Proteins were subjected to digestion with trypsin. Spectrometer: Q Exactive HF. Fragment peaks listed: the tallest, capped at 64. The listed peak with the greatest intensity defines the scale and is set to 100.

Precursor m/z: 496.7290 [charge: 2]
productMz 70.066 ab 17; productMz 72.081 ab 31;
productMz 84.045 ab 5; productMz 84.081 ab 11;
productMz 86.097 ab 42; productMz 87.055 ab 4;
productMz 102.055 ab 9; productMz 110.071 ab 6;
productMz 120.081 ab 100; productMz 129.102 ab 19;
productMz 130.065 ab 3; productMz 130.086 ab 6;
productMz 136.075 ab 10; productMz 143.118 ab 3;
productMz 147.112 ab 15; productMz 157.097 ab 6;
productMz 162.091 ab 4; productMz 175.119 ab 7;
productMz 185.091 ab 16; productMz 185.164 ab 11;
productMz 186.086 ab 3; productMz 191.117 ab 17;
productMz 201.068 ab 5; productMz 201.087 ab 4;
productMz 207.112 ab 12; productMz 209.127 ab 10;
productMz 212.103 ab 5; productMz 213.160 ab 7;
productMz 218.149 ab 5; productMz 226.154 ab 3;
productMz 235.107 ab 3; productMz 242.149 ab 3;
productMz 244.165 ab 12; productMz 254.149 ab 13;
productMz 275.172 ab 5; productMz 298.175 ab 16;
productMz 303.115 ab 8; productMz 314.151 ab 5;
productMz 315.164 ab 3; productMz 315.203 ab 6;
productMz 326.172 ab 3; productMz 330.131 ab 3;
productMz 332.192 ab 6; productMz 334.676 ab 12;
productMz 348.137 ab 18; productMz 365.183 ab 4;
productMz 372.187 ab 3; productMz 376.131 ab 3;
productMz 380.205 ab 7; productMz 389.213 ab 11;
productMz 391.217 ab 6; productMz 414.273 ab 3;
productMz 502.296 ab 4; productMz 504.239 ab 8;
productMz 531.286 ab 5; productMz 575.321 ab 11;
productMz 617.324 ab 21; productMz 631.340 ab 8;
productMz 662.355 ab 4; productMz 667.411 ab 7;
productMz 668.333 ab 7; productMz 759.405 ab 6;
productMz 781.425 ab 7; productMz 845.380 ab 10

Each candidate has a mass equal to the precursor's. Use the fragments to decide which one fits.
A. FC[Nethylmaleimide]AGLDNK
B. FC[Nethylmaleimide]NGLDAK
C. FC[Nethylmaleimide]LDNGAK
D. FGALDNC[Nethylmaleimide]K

It's C: FC[Nethylmaleimide]LDNGAK. Match counts for b and y ions: 4 for A, 5 for B, 8 for C and 4 for D.

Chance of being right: 0.99
Peak assignments: imm. K-NH3 84.08 | imm. L/I 86.10 | imm. N 87.06 | imm. F 120.08 | y1-H2O 129.10 | y1-NH3 130.09 | y1 147.11 | y2 218.15 | y3 275.17 | a2 348.14 | y4-NH3 372.19 | b2 376.13 | y4 389.21 | y5 504.24 | y6 617.32 | y7 845.38